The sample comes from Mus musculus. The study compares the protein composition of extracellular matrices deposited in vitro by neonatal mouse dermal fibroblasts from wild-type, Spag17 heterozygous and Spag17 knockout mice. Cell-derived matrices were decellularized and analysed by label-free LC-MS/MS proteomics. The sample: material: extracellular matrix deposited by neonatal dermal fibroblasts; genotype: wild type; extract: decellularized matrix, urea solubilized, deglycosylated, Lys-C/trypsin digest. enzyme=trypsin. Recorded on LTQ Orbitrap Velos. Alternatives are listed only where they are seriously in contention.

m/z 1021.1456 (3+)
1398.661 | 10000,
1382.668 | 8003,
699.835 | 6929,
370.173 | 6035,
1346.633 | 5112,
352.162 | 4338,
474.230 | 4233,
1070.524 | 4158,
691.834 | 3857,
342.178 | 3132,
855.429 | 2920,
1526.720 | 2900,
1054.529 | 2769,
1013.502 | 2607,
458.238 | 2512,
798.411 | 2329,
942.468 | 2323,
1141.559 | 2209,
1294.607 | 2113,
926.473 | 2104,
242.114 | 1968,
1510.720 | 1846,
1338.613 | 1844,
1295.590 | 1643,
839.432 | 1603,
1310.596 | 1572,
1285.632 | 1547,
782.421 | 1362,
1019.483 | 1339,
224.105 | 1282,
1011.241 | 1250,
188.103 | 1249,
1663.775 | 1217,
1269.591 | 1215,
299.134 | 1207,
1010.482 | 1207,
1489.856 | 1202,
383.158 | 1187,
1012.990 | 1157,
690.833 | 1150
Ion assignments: y4 474.23; y8 798.41; y9 +G 855.43; y10 +S 942.47; y11 +A 1013.50; y12 +G 1070.52; y13 +A 1141.56; y16 +P[Oxidation]GS 1398.66; y16^2+ 699.84; y18 +GA 1526.72; y31^2+ 1346.63; b3 +GPS 242.11; b4 +G 299.13; b5 +A 370.17; b20 1663.78; b32^2+ 1294.61; y7-18^2+ 342.18; y16-18^2+ 690.83; b3-18 224.11; b5-18 352.16; P[Oxidation]GPD internal 383.16
Peptide candidates:
- GPSGAP[Oxidation]GPDGNKGEAGAVGAP[Oxidation]GSAGASGPGGLP[Oxidation]GER	0.25
- GPSGAPGP[Oxidation]DGNKGEAGAVGAP[Oxidation]GSAGASGPGGLP[Oxidation]GER	0.10
- other	0.65
The doubt is over which residue is modified.
Measured neutral mass: 3060.415 Da